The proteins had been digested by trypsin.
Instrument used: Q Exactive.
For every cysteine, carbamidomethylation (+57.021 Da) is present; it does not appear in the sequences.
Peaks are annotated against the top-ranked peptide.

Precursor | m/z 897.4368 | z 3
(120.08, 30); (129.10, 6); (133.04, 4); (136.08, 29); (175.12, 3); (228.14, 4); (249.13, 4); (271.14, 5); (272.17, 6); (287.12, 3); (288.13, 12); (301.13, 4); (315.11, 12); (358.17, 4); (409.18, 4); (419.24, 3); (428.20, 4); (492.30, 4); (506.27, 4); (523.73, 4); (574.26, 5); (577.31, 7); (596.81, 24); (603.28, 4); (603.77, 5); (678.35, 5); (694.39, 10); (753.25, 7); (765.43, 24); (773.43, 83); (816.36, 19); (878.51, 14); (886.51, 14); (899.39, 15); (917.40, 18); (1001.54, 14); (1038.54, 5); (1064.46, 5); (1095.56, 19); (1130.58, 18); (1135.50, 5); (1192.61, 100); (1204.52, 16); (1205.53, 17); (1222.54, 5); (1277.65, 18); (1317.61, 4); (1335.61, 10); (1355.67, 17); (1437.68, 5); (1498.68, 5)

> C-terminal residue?
Arginine, symbol R.

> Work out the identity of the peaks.
175.12 -> y1 | 492.30 -> y4 | 694.39 -> y6 | 765.43 -> y7 | 878.51 -> y8 | 1038.54 -> y9 | 1095.56 -> y10 | 1192.61 -> y11 | 596.81 -> y11++ | 1355.67 -> y12 | 678.35 -> y12++ | 301.13 -> b2 | 816.36 -> b7 | 917.40 -> b8 | 1064.46 -> b9 | 1135.50 -> b10 | 1222.54 -> b11 | 1335.61 -> b12 | 1498.68 -> b13 | 899.39 -> b8-H2O | 523.73 -> b9-H2O++ | 1204.52 -> b11-H2O | 1317.61 -> b12-H2O | 249.13 -> internal TF | 315.11 -> internal PGC | 428.20 -> internal PGCI | 120.08 -> imm. F | 133.04 -> imm. C(cam) | 136.08 -> imm. Y | 1205.53 -> b11-H2O M+1

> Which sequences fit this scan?
YHEETGVTFASLYPGCIATTGLFR
Reliability: secure, 99%

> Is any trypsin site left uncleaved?
No missed cleavages.

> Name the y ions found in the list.
y1, y4, y6, y7, y8, y9, y10, y11 and y12.

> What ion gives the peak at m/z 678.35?
m/z 678.35, ion y12++, the last 12 residues (YPGCIATTGLFR), charge 2+.